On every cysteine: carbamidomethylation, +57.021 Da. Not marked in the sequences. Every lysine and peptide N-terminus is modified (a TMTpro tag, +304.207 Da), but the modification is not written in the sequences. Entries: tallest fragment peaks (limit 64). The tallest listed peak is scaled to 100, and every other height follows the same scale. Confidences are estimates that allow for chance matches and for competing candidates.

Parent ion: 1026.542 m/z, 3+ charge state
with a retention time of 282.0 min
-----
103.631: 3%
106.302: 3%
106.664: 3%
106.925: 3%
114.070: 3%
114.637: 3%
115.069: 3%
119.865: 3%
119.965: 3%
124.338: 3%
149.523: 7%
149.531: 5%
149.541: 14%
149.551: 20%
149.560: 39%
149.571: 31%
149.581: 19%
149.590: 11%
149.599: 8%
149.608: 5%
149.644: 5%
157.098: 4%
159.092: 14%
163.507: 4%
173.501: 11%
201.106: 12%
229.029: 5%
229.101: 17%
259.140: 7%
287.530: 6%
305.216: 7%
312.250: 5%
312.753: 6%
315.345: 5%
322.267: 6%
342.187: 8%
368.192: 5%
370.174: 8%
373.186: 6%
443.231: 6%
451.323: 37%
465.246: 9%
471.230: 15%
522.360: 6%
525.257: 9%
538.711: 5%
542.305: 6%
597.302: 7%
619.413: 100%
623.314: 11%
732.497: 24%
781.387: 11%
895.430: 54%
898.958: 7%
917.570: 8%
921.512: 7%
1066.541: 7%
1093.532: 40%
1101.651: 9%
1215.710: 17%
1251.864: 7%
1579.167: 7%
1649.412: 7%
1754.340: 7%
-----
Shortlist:
#1 CSATGNPTPMLEWIGGPSGQLPAK - 99%
Mods: only the fixed ones
Formula: C123[13C]14H219N31[15N]4O40S2
Calculated monoisotopic mass: 3076.5971 Da
Matched intensity: 53%
Bonds covered: 11 of 23
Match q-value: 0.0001
Protein match: Basement membrane-specific heparan sulfate proteoglycan core protein (Hspg2, Q05793)
Position in protein: 1886-1909
Matched peaks: 159.09 (immonium W), 201.11 (int(PM-CO)), 229.10 (int(PM)), 305.22 (intact tag), 342.19 (int(PML)), 370.17 (int(TGNP)), 443.23 (int(TPML)), 451.32 (y1), 465.25 (b1), 471.23 (int(PMLE)), 522.36 (y2), 619.41 (y3), 623.31 (b3), 732.50 (y4), 781.39 (b5), 895.43 (b6), 917.57 (y6), 1093.53 (b8), 1215.71 (y10)

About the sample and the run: Taxon: Mus musculus. For digestion, trypsin was used. Instrument: Orbitrap Fusion; fragmentation: HCD.